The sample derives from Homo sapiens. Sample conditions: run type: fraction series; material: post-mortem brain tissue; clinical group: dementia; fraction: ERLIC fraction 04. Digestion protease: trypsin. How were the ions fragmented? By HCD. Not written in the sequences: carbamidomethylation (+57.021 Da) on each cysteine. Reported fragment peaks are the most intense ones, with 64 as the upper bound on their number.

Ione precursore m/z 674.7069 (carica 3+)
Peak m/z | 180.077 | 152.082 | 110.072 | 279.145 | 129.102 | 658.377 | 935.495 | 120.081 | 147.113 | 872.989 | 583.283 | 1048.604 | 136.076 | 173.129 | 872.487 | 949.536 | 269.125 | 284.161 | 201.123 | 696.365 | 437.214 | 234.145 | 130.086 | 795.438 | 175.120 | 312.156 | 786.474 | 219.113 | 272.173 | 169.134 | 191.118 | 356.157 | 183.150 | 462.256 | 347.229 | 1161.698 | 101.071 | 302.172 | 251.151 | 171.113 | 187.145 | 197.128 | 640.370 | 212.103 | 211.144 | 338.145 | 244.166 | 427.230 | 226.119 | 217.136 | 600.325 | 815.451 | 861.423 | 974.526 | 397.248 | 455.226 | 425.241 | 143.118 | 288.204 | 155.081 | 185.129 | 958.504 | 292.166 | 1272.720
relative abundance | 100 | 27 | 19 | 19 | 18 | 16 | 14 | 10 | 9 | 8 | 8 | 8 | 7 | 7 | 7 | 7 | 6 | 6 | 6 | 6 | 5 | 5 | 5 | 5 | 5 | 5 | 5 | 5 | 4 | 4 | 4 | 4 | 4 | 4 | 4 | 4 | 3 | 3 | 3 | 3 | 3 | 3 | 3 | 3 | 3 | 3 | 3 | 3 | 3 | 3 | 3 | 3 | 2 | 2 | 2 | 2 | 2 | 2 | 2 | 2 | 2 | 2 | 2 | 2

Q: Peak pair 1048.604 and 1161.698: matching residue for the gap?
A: Difference 113.094, in line with leucine or isoleucine (L/I) (residue mass 113.084).

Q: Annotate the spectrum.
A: 147.113 y(1)+ +K; 234.145 y(2)+ +S; 347.229 y(3)+ +L; 462.256 y(4)+ +D; 658.377 y(6)+ +PV; 786.474 y(7)+ +K; 949.536 y(8)+ +Y; 1048.604 y(9)+ +V; 1161.698 y(10)+ +I; 872.487 y(17)++; 180.077 b(1)+ +[+42.0106]-H; 279.145 b(2)+ +V; 861.423 b(9)+; 129.102 y(1)-H2O+; 130.086 y(1)-NH3+; 640.370 y(6)-H2O+; 1272.720 y(11)-NH3+; 815.451 y(16)-NH3++; 152.082 a(1)+; 251.151 a(2)+; 155.081 int. PG; 169.134 int. VP-CO; 173.129 int. LS-CO; 197.128 int. VP; 201.123 int. LS; 212.103 int. PGG; 269.125 int. PGGG; 292.166 int. YK; 312.156 int. PVD; 356.157 int. PGGGS; 425.241 int. PVDL; 455.226 int. PGGGSV; 101.071 Imm-Q; 110.072 Imm-H; 136.076 Imm-Y; 872.989 y(17)++ M+1

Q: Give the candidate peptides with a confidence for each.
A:
  [+42.0106]-HVPGGGSVQIVYKPVDLSK (confident)